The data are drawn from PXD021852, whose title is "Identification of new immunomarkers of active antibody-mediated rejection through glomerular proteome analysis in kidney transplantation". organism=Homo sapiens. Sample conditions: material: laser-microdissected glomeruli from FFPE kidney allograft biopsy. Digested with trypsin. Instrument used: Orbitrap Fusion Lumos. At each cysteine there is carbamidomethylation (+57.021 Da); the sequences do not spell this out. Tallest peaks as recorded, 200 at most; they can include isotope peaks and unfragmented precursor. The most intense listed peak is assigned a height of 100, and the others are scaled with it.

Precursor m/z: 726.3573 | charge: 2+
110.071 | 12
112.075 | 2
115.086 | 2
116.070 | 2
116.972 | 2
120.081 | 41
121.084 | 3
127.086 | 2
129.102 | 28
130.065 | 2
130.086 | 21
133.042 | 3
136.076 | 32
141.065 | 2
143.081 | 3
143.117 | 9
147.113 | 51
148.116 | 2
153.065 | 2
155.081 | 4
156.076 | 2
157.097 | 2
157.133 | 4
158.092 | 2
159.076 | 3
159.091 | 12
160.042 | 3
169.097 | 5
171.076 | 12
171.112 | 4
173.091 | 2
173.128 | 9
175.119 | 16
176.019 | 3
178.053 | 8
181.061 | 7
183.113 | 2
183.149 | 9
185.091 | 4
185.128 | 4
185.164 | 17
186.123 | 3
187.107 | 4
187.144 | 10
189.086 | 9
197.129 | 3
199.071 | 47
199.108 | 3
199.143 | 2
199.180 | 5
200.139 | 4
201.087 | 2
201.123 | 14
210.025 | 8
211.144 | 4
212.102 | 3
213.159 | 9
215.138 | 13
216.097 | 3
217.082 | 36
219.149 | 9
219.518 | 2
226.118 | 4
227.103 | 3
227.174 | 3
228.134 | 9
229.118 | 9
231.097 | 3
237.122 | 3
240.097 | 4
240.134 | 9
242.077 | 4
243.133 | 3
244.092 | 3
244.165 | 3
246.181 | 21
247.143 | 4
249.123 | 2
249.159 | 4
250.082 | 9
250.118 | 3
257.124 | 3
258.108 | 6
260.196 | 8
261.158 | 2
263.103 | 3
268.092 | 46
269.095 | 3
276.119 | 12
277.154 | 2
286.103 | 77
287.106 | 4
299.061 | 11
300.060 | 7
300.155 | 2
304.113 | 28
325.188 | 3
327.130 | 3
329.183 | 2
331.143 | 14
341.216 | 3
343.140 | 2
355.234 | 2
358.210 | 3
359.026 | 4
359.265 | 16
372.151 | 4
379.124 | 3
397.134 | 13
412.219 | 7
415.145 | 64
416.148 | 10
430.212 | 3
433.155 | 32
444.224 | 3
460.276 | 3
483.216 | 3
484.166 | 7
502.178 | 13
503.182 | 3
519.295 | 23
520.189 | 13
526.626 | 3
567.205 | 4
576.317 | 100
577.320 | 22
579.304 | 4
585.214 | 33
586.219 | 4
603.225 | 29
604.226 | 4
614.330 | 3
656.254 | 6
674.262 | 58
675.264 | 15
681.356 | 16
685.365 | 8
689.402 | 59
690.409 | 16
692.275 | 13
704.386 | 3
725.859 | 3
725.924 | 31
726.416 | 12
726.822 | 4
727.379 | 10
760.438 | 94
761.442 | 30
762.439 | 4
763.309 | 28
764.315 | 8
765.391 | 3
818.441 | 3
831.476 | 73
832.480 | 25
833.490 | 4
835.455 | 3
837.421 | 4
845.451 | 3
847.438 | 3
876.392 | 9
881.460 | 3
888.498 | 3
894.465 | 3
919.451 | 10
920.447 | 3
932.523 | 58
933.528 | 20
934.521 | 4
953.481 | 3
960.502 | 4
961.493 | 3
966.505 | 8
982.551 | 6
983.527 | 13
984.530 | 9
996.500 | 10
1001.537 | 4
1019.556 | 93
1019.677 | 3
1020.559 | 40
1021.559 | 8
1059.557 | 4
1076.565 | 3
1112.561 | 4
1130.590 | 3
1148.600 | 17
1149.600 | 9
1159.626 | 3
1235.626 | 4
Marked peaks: y1 +K = 147.11, y2 +V = 246.18, y3 +L = 359.27, y4 +C = 519.30, y5 +G = 576.32, y6 +L = 689.40, y7 +A = 760.44, y8 +A = 831.48, y9 +T = 932.52, y10 +S = 1019.56, y11 +E = 1148.60, y12 +S = 1235.63, b2 +(+27.99)-ST = 217.08, b3 +S = 304.11, b4 +E = 433.16, b5 +S = 520.19, b7 +TA = 692.28, b8 +A = 763.31, b9 +L = 876.39, y1-H2O = 129.10, y1-NH3 = 130.09, y10-H2O = 1001.54, y11-H2O = 1130.59, b2-H2O = 199.07, b3-H2O = 286.10, b4-H2O = 415.15, b5-H2O = 502.18, b6-H2O = 603.23, b7-H2O = 674.26, a2 = 189.09, a3 = 276.12, internal AA-CO = 115.09, internal AA = 143.08, internal LG-CO = 143.12, internal TA-H2O = 155.08, internal AL-CO = 157.13, internal LG = 171.11, internal TA = 173.09, internal AL = 185.13, internal LV-CO = 185.16, internal LV = 213.16, internal LGC = 331.14, internal GCLV = 430.21, internal LGCL = 444.22, C(cam) immonium = 133.04, y1 M+1 = 148.12, b3-H2O M+1 = 287.11, b4-H2O M+1 = 416.15, b5-H2O M+1 = 503.18, y5 M+1 = 577.32, b6-H2O M+1 = 604.23, b7-H2O M+1 = 675.26, y6 M+1 = 690.41, y7 M+1 = 761.44, y7 M+2 = 762.44, b8 M+1 = 764.32, y8 M+1 = 832.48, y8 M+2 = 833.49, y9 M+1 = 933.53, y10 M+1 = 1020.56, y10 M+2 = 1021.56, y11 M+1 = 1149.60
Interpretation: (+27.99)-STSESTAALGCLVK
Confidence: moderate
Also possible: none close